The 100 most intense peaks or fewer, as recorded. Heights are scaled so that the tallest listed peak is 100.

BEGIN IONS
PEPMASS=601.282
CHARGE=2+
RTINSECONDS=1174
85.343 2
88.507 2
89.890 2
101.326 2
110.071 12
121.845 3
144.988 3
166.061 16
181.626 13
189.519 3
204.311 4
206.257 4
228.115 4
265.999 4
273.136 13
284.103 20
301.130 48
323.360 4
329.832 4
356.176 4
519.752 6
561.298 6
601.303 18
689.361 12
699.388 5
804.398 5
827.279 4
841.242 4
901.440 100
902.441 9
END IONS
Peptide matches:
#1 YHPDVSAQER 0.90
Mods: none
Elemental formula: C51H76N16O18
Monoisotopic mass: 1200.5523 Da
Cleavages seen: 4 of 9
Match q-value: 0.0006
Order not fixed by the main ion series: V5-R10
Labelled peaks: 110.07 imm H, 273.14 a2, 301.13 b2, 519.75 y9(2+), 689.36 y6, 804.40 y7, 901.44 y8, 902.44 y8 isotope

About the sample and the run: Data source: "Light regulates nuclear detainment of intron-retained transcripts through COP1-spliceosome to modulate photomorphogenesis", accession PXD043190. Sample source (organism): Arabidopsis thaliana. Experimental condition: genotype: DCS3 overexpression (HA tag); treatment: immunoprecipitation bait DCS3 (HA tag). The peptides result from digestion with trypsin. Acquired on Orbitrap Fusion with HCD.